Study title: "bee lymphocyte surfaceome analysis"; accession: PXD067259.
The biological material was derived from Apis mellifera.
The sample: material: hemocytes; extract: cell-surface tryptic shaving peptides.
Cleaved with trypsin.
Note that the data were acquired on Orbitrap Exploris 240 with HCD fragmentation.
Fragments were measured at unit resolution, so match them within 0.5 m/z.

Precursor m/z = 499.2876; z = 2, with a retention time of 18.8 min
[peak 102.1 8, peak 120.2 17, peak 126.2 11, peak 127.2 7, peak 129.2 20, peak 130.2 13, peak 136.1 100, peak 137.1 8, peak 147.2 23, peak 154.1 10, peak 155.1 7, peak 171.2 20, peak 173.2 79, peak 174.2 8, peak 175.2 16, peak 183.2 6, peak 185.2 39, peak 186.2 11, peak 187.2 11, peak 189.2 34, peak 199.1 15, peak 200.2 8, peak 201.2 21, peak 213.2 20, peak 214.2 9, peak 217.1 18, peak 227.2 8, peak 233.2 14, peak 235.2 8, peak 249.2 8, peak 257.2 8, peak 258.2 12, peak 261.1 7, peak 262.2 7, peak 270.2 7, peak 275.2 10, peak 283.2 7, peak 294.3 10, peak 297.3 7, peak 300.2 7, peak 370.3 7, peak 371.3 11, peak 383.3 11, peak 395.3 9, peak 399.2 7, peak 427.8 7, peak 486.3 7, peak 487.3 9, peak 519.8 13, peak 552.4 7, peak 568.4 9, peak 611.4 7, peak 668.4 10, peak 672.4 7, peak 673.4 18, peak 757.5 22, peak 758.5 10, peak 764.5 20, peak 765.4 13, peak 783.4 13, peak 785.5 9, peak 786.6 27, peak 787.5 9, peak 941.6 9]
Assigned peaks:
  175.2 y1
  486.3 y4
  672.4 y6
  785.5 y7
  213.2 b2
  383.3 b4
  611.4 b6
  370.3 y3-NH3
  185.2 a2
Potential peptides:
#1 VIIGEVPDR, high, 90%
Chemical formula: C44H76N12O14
Calculated monoisotopic mass: 996.5604 Da
Explained intensity: 13%
Bond coverage: 6 of 8
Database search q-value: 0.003
Species: Apis mellifera
Observed mass: 996.561 Da